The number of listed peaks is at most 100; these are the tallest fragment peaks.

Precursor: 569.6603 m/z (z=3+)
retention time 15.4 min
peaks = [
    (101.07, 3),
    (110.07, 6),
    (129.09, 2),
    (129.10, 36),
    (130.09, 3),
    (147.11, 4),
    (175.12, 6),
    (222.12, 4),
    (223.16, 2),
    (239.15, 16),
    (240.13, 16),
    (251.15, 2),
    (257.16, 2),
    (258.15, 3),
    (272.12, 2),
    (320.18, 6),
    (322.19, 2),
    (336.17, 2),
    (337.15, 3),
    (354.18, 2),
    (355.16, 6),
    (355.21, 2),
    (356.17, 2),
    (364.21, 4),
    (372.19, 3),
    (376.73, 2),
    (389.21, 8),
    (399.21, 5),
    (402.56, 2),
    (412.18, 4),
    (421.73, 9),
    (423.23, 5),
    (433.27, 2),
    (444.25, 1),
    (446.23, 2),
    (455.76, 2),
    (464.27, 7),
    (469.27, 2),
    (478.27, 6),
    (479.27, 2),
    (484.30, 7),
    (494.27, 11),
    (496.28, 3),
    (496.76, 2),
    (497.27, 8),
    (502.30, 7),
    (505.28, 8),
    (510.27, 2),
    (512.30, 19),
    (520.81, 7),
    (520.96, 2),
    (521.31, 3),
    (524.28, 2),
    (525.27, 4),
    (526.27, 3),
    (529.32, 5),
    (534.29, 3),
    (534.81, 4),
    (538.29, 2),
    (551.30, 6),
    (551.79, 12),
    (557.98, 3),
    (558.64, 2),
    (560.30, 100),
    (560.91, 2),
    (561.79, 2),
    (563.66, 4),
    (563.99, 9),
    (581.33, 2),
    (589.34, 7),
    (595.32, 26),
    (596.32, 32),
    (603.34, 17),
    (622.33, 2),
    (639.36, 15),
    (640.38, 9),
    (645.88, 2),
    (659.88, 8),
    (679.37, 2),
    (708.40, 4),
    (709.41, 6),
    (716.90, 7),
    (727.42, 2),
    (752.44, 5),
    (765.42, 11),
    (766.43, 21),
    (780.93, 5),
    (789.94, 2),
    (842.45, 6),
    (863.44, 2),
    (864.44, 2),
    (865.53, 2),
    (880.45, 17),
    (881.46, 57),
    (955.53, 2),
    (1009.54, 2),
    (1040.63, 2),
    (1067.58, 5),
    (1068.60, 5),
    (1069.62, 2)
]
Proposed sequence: RANGLKSDLIHINQK
Reliability: very high
Competing matches: nothing close
Elemental formula: C73H127N25O22 | Calculated monoisotopic mass: 1705.9588 Da | Mass error: +0.2 ppm | Matched intensity: 34% | Cleavages seen: 11 of 14 | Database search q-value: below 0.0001 | Protein match: Peptidoglycan-binding LysM (Amuc_0821, B2UQB9) | Protein's organism: Akkermansia muciniphila
Annotation: 101.07 (immonium Q) | 110.07 (immonium H) | 129.10 (y(1)-18) | 130.09 (y(1)-17) | 147.11 (y(1)) | 258.15 (y(2)-17) | 320.18 (y(5)^2) | 355.21 (b(7)-18^2) | 364.21 (b(7)^2) | 372.19 (y(3)-17) | 376.73 (y(6)^2) | 389.21 (y(3)) | 399.21 (b(4)) | 421.73 (b(8)^2) | 433.27 (y(7)^2) | 444.25 (int(LKSD)) | 469.27 (b(9)-18^2) | 478.27 (b(9)^2) | 484.30 (a(5)) | 502.30 (y(4)) | 512.30 (b(5)) | 534.29 (y(9)^2) | 534.81 (b(10)^2) | 563.66 (precursor-18^3) | 563.99 (precursor-17^3) | 589.34 (y(10)-18^2) | 603.34 (b(11)^2) | 622.33 (y(5)-17) | 639.36 (y(5)) | 645.88 (y(11)-18^2) | 659.88 (b(12)^2) | 709.41 (b(7)-18) | 716.90 (b(13)^2) | 727.42 (b(7)) | 752.44 (y(6)) | 780.93 (b(14)^2) | 842.45 (b(8)) | 865.53 (y(7)) | 955.53 (b(9)) | 1067.58 (y(9))
Another precursor seems to contribute: QKDGITATFR, 2+, precursor 568.81. Ions: 175.12 (y(1)) | 257.16 (b(2)) | 322.19 (y(2)) | 423.23 (y(3)) | 494.27 (y(4)) | 595.32 (y(5)) | 708.40 (y(6)) | 765.42 (y(7)) | 880.45 (y(8))

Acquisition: Species of origin: Akkermansia muciniphila ATCC BAA-835. Sample details: strain: MucT (ATCC BAA-835); material: cells; medium: basal medium; treatment: vehicle control; time: 21 h. The proteins had been digested by trypsin. Spectra were recorded on Orbitrap Exploris 480 using HCD fragmentation.